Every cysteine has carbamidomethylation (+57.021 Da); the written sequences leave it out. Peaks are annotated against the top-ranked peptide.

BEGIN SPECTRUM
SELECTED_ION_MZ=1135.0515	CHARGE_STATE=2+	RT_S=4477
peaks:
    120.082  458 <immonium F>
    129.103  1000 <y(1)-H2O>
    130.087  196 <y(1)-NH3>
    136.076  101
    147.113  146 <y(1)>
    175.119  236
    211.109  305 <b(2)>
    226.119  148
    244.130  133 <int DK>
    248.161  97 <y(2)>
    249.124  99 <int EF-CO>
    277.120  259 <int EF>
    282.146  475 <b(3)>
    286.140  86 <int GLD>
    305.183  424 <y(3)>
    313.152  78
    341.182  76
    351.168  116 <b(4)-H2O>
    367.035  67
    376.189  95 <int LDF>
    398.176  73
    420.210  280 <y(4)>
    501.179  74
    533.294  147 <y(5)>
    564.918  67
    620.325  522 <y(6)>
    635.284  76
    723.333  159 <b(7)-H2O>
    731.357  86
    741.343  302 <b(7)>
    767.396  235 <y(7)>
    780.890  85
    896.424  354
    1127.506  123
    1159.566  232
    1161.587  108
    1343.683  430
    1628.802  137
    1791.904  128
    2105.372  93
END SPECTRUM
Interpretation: LN[-17.0265]ASDKETGLDFVEFSLDGTK (prob. 75%) / something unlisted (prob. 25%)
Measured neutral mass: 2268.088 Da

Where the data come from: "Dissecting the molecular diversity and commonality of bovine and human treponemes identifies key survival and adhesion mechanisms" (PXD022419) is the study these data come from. The sample: material: cell pellet. Proteolysis was carried out with trypsin. MS/MS acquired on Q Exactive.